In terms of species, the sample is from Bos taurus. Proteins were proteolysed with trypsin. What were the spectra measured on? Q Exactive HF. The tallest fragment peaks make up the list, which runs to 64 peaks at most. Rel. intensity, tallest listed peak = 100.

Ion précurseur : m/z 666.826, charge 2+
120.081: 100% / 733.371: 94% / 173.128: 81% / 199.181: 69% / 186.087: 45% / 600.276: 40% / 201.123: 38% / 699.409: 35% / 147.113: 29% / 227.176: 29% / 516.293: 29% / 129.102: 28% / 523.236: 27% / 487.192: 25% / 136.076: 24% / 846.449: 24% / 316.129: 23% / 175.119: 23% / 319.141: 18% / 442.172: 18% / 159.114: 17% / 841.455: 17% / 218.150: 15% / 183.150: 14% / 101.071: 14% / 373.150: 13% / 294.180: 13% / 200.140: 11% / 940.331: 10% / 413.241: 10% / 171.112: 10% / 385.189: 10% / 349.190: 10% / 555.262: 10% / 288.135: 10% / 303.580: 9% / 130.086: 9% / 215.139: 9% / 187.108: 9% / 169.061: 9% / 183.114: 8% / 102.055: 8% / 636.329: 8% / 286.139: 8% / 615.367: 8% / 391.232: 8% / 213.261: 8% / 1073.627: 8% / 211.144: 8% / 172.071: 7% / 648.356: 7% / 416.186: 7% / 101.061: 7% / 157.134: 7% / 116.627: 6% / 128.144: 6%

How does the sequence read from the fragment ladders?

In neutral form, the 2+ precursor at m/z 666.826 has a mass of 1331.637 Da.

With water plus a proton (19.018) as the starting point, the y ladder from the C-terminus reads:
y1 147.113: +128.095 = K
y2 218.150: +71.037 = A
y3 349.190: +131.040 = M
y4 523.236: +174.046 = C(+71.04)
y6 733.371: +210.135 = maybe L/I + P; order not shown
y7 846.449: +113.078 = L/I
Intact peptide (MH+) less the final y ion: 486.20 = an unresolved gap

b-ion series, N-terminus onward, starting at 1.007 (a proton):
b(n) 169.061: +168.054 = an unresolved gap
b(n) 316.129: +147.068 = F
b(n) 373.150: +57.021 = G
b(n) 487.192: +114.042 = N
b(n) 600.276: +113.084 = L/I

From these steps alone: {168.054}FGNL{210.135}C(+71.04)MAK. Mass does not tell L from I, so L stands for either.

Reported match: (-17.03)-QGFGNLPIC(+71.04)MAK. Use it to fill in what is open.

- (-17.03)-QG: calculated 168.053, observed 168.054
- PI: calculated 210.137, observed 210.135
The peptide's calculated mass is 1331.637 Da.

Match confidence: confident, 99%
Fragment ions:
ion	m/z
Q immonium	101.071
F immonium	120.081
y1-H2O	129.102
y1-NH3	130.086
y1	147.113
b2	169.061
int(GN)	172.071
int(LP-CO)	183.150
y2-H2O	200.140
y2-NH3	201.123
int(LP)	211.144
y2	218.150
a3	288.135
b3	316.129
int(FGN)	319.141
y3	349.190
b4	373.150
int(PIC(+71.04))	385.189
b5	487.192
y4	523.236
b6	600.276
y6	733.371
y7	846.449